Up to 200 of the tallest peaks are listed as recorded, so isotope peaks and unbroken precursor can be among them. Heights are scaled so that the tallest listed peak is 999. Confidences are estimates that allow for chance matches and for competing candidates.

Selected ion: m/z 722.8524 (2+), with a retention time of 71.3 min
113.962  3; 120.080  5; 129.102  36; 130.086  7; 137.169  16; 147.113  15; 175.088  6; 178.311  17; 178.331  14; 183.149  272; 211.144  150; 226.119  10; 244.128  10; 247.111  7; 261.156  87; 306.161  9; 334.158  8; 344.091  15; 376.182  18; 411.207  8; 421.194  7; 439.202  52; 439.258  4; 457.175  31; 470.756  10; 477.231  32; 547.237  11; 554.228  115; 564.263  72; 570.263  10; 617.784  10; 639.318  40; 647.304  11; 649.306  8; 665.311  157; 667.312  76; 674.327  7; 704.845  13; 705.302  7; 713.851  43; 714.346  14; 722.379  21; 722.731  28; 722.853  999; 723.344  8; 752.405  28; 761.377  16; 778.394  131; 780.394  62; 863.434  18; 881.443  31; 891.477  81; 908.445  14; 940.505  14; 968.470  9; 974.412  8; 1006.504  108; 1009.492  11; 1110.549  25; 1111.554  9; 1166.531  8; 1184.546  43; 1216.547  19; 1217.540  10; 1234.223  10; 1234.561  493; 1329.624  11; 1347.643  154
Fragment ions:
mz,ion
147.113,y1
261.156,y2
376.182,y3
477.231,y4
564.263,y5
665.311,y6
778.394,y7
891.477,y8
1006.504,y9
1234.561,y10
617.784,y10^2+
1347.643,y11
674.327,y11^2+
211.144,b2
439.202,b3
554.228,b4
667.312,b5
780.394,b6
881.443,b7
968.470,b8
1184.546,b10
129.102,y1-H2O
130.086,y1-NH3
244.128,y2-NH3
547.237,y5-NH3
647.304,y6-H2O
1216.547,y10-H2O
1329.624,y11-H2O
421.194,b3-H2O
649.306,b5-H2O
863.434,b7-H2O
1166.531,b10-H2O
183.149,a2
411.207,a3
639.318,a5
752.405,a6
713.851,prec-H2O^2+
722.853,prec^2+
344.091,int C[Nethylmaleimide]D
457.175,int LC[Nethylmaleimide]D
570.263,int LC[Nethylmaleimide]DL
714.346,prec-H2O^2+ isotope
Likeliest peptide: PLC[Nethylmaleimide]DLLTSTDNK
Chance of being right: 99%
Intensity explained: 92% | Bond coverage: 11 of 11 | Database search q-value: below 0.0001 | Residues whose order the peaks leave open: none

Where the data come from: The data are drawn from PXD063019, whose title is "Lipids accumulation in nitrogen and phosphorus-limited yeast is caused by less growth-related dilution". Species listed for the study: Yarrowia lipolytica and Rhodotorula toruloides. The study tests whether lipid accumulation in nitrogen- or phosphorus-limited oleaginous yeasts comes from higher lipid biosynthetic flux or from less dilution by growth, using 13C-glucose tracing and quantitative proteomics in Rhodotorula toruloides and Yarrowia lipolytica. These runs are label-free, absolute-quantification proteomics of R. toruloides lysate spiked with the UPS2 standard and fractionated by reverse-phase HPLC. Recorded for this sample: strain: IFO0880; material: cells; method: label-free data-dependent acquisition, Orbitrap Fusion Lumos. Proteins were proteolysed with trypsin. Fragmentation method: HCD.